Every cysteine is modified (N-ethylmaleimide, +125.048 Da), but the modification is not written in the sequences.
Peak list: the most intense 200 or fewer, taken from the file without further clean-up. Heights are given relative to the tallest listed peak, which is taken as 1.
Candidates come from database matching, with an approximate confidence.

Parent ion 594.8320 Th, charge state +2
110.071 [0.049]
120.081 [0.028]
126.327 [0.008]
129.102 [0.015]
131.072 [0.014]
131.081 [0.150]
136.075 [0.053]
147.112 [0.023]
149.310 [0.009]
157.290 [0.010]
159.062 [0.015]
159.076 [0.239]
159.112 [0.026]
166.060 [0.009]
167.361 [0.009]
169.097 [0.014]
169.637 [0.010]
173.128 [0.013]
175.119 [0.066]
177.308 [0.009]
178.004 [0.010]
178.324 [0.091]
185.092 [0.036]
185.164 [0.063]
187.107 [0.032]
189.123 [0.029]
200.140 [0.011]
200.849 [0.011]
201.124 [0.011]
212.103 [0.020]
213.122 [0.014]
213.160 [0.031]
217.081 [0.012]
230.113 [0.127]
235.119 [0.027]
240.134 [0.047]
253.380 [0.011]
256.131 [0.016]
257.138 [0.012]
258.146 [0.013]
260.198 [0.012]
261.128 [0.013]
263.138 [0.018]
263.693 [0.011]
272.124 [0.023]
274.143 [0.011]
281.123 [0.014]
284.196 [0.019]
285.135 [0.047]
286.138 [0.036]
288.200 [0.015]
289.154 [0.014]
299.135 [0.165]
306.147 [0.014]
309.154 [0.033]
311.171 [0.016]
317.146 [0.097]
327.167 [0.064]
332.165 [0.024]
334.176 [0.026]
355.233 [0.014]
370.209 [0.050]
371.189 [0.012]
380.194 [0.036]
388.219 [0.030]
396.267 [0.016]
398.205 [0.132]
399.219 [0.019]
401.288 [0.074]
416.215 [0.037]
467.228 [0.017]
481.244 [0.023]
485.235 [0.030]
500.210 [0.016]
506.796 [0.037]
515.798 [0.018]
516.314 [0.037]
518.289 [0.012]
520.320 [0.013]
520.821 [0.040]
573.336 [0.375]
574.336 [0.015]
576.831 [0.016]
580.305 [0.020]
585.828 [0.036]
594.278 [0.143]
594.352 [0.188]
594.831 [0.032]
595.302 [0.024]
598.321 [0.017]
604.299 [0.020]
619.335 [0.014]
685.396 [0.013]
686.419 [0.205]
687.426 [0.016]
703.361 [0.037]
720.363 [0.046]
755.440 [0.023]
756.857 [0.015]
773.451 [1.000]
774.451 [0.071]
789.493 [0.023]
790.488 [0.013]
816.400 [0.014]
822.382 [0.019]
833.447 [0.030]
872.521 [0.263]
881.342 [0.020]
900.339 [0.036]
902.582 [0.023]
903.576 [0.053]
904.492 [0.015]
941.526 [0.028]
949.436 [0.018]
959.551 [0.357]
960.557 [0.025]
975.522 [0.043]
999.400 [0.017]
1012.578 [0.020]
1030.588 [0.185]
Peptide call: SAASVSLGDLIR
Match confidence: confident, 99%
Modified residues: none; Calculated mass: 1187.6510 Da
Interpreted peaks:
ion	m/z
y1 +R	175.12
y2 +I	288.20
y3 +L	401.29
y4 +D	516.31
y5 +G	573.34
y6 +L	686.42
y7 +S	773.45
y8 +V	872.52
y9 +S	959.55
y10 +A	1030.59
y10++	515.80
b2 +SA	159.08
b3 +A	230.11
b4 +S	317.15
b5 +V	416.22
y7-H2O	755.44
y10-H2O	1012.58
y10-H2O++	506.80
b3-H2O	212.10
b4-H2O	299.14
b5-H2O	398.21
b6-H2O	485.24
b7-H2O	598.32
a2	131.08
a5	388.22
prec-H2O++	585.83
prec++	594.83
internal SV-CO	159.11
internal SV-H2O	169.10
internal SL-CO	173.13
internal SV	187.11
internal SL	201.12
internal ASV-H2O	240.13
internal ASV	258.15
internal LGD	286.14
y5 isotope	574.34
y6 isotope	687.43
y7 isotope	774.45
y9 isotope	960.56

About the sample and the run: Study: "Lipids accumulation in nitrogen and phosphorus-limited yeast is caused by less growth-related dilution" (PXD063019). Organisms in this study: Yarrowia lipolytica and Rhodotorula toruloides. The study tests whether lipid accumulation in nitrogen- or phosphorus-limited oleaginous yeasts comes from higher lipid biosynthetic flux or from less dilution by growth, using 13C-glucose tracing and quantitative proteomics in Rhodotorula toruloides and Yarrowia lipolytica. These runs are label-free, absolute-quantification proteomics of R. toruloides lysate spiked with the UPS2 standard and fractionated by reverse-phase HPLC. Sample details: strain: IFO0880; material: cells; method: label-free data-dependent acquisition, Orbitrap Fusion Lumos. The proteins were cleaved with trypsin. Peptide fragmentation: HCD.